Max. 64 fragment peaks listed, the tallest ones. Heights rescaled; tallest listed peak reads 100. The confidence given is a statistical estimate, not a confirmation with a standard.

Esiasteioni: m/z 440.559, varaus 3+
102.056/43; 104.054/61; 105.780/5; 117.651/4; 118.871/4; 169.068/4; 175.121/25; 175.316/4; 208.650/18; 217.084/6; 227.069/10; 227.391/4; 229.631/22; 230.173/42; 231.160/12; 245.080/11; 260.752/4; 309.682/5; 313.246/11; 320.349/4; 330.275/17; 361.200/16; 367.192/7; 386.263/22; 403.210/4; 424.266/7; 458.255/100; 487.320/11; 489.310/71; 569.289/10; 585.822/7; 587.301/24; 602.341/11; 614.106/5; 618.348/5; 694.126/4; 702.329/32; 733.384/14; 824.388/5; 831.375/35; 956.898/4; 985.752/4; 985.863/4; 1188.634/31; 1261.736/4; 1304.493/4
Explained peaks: y1 (175.121); y2 (361.200); y3 (458.255); y3²⁺ (229.631); y4 (587.301); y5 (702.329); y6 (831.375); y7 (1188.634); b2 (489.310); b3 (618.348); b3²⁺ (309.682); b4 (733.384); b4²⁺ (367.192); y4-H2O (569.289); y7-H2O²⁺ (585.822); int(ED-CO) (217.084); int(ED-H2O) (227.069); int(ED) (245.080); int(K(+229.16)ED) (602.341); Imm-E (102.056); Imm-M (104.054); whole tag (230.173)
Likeliest peptide: MK(+229.16)EDEPWR [very strong, 99%]
Elemental formula: C55[13C]4H91N14[15N]O17S | Calculated mass: 1318.6543 Da | Bonds covered: 7 of 7 | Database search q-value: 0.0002 | Species: Mus musculus | Neutral mass: 1318.655 Da

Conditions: The material is from Mus musculus. Sample details: material: brain myelin; mixed conditions: wild type and FA2H knockout at 6, 13 and 17 months. The digesting enzyme was trypsin. The measurements were made on LTQ Orbitrap Velos. The software merged each recognised isotope cluster into one peak at charge 1.